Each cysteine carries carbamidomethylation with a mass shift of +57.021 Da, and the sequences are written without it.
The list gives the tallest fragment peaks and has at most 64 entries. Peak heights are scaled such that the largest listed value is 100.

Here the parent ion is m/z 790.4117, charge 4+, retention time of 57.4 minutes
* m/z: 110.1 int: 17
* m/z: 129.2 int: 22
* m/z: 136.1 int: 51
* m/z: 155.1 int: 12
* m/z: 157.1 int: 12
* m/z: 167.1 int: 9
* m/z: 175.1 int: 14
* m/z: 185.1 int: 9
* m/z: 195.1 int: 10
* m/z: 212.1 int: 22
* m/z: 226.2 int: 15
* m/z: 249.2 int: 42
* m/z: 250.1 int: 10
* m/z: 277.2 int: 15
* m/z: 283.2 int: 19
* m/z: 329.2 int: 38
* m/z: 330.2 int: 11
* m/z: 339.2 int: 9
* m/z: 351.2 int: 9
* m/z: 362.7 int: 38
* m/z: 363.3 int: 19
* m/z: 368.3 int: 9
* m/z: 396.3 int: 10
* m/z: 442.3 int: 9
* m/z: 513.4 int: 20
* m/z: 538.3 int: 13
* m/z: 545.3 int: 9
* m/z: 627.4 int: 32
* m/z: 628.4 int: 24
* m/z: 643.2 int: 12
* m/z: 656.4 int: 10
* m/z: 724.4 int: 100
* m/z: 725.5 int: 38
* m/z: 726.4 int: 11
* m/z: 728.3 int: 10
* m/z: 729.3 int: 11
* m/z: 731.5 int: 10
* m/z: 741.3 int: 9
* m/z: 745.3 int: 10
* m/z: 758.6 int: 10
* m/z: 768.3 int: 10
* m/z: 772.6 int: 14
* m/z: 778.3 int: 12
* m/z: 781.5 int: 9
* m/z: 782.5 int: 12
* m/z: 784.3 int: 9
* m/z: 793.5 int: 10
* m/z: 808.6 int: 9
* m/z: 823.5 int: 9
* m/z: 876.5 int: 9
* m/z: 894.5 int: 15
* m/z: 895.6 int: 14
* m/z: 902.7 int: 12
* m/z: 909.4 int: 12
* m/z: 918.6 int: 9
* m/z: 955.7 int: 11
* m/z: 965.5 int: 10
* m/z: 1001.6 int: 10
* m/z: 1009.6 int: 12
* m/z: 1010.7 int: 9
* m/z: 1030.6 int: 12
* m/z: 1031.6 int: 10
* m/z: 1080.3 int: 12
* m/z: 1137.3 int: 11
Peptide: LYTGPGLAIHCMQVHKETIDAVPNAIPGR (prob. 0.90)
Modified residues: only the fixed ones | Molecular formula: C139H224N40O40S2 | Calculated monoisotopic mass: 3157.6165 Da | Precursor error: +0.4 ppm | Order not shown by the fragments: L1-Y2, T3-I9, H10-I19, P27-G28
Annotated peaks:
* m/z: 110.1 int: 17 assignment: immonium H
* m/z: 129.2 int: 22 assignment: none
* m/z: 136.1 int: 51 assignment: immonium Y
* m/z: 155.1 int: 12 assignment: none
* m/z: 157.1 int: 12 assignment: none
* m/z: 167.1 int: 9 assignment: none
* m/z: 175.1 int: 14 assignment: y(1)
* m/z: 185.1 int: 9 assignment: none
* m/z: 195.1 int: 10 assignment: none
* m/z: 212.1 int: 22 assignment: none
* m/z: 226.2 int: 15 assignment: none
* m/z: 249.2 int: 42 assignment: a(2)
* m/z: 250.1 int: 10 assignment: none
* m/z: 277.2 int: 15 assignment: b(2)
* m/z: 283.2 int: 19 assignment: none
* m/z: 329.2 int: 38 assignment: y(3)
* m/z: 330.2 int: 11 assignment: none
* m/z: 339.2 int: 9 assignment: none
* m/z: 351.2 int: 9 assignment: none
* m/z: 362.7 int: 38 assignment: y(7) 2+
* m/z: 363.3 int: 19 assignment: none
* m/z: 368.3 int: 9 assignment: none
* m/z: 396.3 int: 10 assignment: none
* m/z: 442.3 int: 9 assignment: y(4)
* m/z: 513.4 int: 20 assignment: y(5)
* m/z: 538.3 int: 13 assignment: none
* m/z: 545.3 int: 9 assignment: none
* m/z: 627.4 int: 32 assignment: y(6)
* m/z: 628.4 int: 24 assignment: none
* m/z: 643.2 int: 12 assignment: none
* m/z: 656.4 int: 10 assignment: none
* m/z: 724.4 int: 100 assignment: y(7)
* m/z: 725.5 int: 38 assignment: y(7) isotope
* m/z: 726.4 int: 11 assignment: none
* m/z: 728.3 int: 10 assignment: none
* m/z: 729.3 int: 11 assignment: none
* m/z: 731.5 int: 10 assignment: none
* m/z: 741.3 int: 9 assignment: none
* m/z: 745.3 int: 10 assignment: none
* m/z: 758.6 int: 10 assignment: none
* m/z: 768.3 int: 10 assignment: none
* m/z: 772.6 int: 14 assignment: none
* m/z: 778.3 int: 12 assignment: none
* m/z: 781.5 int: 9 assignment: none
* m/z: 782.5 int: 12 assignment: none
* m/z: 784.3 int: 9 assignment: none
* m/z: 793.5 int: 10 assignment: none
* m/z: 808.6 int: 9 assignment: none
* m/z: 823.5 int: 9 assignment: y(8)
* m/z: 876.5 int: 9 assignment: y(9)-H2O or y(24) 3+
* m/z: 894.5 int: 15 assignment: y(9)
* m/z: 895.6 int: 14 assignment: none
* m/z: 902.7 int: 12 assignment: none
* m/z: 909.4 int: 12 assignment: none
* m/z: 918.6 int: 9 assignment: none
* m/z: 955.7 int: 11 assignment: none
* m/z: 965.5 int: 10 assignment: none
* m/z: 1001.6 int: 10 assignment: none
* m/z: 1009.6 int: 12 assignment: y(10)
* m/z: 1010.7 int: 9 assignment: y(10) isotope
* m/z: 1030.6 int: 12 assignment: none
* m/z: 1031.6 int: 10 assignment: none
* m/z: 1080.3 int: 12 assignment: none
* m/z: 1137.3 int: 11 assignment: y(20) 2+

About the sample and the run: The biological material was derived from Mus musculus. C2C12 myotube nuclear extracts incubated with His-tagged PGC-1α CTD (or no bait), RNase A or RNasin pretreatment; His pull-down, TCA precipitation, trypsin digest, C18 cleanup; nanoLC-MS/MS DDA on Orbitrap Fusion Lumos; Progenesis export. The proteins underwent trypsin digestion. Fragment masses are of low resolution, good to about 0.5 m/z.